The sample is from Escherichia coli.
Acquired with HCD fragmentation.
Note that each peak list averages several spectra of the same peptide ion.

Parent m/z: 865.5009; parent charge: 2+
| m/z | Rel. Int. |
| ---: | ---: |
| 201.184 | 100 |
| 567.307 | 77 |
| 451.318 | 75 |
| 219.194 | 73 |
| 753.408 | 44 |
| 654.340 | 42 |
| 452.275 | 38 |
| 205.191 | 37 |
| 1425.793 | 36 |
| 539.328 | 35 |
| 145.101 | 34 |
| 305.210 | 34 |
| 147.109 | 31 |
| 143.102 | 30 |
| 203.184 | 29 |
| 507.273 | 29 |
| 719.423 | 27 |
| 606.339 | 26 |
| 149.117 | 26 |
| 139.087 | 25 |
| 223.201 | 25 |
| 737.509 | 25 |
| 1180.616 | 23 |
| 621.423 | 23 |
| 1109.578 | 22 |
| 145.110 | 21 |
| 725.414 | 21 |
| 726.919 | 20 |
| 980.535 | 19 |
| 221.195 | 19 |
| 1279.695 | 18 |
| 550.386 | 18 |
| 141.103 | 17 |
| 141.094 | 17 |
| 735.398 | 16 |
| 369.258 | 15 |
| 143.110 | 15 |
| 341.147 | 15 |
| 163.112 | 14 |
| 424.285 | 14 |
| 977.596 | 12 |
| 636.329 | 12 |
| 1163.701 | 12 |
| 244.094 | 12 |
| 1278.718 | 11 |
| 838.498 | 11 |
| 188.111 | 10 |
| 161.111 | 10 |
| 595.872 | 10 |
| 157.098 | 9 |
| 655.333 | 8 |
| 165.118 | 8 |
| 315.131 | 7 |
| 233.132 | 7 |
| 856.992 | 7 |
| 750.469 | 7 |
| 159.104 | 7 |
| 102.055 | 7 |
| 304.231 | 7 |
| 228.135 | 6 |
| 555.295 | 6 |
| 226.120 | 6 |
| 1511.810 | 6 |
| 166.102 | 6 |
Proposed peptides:
#1 [+304.2054]-FDSVLNEAVK[+304.2054]: 99%
Mods: an iTRAQ 8-plex tag on the N-terminus and an iTRAQ 8-plex tag on K10
Molecular formula: C64[13C]14H128N18[15N]2O23
Share of listed intensity explained: 37%
Protein: Glucose-1-phosphatase (agp, P19926)
Position in protein: 404-413
Species: Escherichia coli
Order not fixed by the main ion series: L5-N6
What each peak is: 451.318 -> y1, 550.386 -> y2, 621.423 -> y3, 750.469 -> y4, 977.596 -> y6, 1163.701 -> y8, 1278.718 -> y9, 567.307 -> b2, 654.340 -> b3, 753.408 -> b4, 980.535 -> b6, 1109.578 -> b7, 1180.616 -> b8, 1279.695 -> b9, 636.329 -> b3-18, 735.398 -> b4-18, 424.285 -> a1, 725.414 -> a4, 856.992 -> p-17^2, 315.131 -> int. NEA, 102.055 -> immonium E, 305.210 -> tag ion, 655.333 -> b3 iso1